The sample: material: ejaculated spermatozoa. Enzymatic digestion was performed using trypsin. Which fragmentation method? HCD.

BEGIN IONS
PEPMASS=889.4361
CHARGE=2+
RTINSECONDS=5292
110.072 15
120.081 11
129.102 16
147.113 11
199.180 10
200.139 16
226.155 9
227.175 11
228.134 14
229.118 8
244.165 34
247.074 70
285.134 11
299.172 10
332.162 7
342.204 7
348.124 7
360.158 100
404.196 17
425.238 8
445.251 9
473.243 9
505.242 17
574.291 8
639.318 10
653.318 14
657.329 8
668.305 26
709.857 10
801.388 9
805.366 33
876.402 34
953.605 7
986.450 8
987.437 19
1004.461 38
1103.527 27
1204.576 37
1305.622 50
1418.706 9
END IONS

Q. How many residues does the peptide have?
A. 15 residues.

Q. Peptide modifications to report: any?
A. Yep: carbamidomethylation on C13.

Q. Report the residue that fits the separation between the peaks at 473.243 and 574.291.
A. The difference is 101.048, which corresponds to threonine (T), residue mass 101.048.

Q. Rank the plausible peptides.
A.
#1 MDLLTTVQAHYTC(+57.02)PK | confident, 99%

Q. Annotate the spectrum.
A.
- 110.072: immonium H
- 129.102: y_1-H2O
- 147.113: y_1
- 199.180: internal-LL-CO
- 200.139: internal-VQ-CO
- 226.155: y_2-H2O
- 227.175: internal-LL
- 228.134: internal-VQ
- 229.118: internal-DL
- 244.165: y_2
- 247.074: b_2
- 299.172: internal-VQA
- 332.162: a_3
- 342.204: internal-DLL
- 360.158: b_3
- 404.196: y_3
- 473.243: b_4
- 505.242: y_4
- 574.291: b_5
- 653.318: y_11++
- 657.329: b_6-H2O
- 668.305: y_5
- 709.857: y_12++
- 805.366: y_6
- 876.402: y_7
- 986.450: y_8-H2O
- 987.437: y_8-NH3
- 1004.461: y_8
- 1103.527: y_9
- 1204.576: y_10
- 1305.622: y_11
- 1418.706: y_12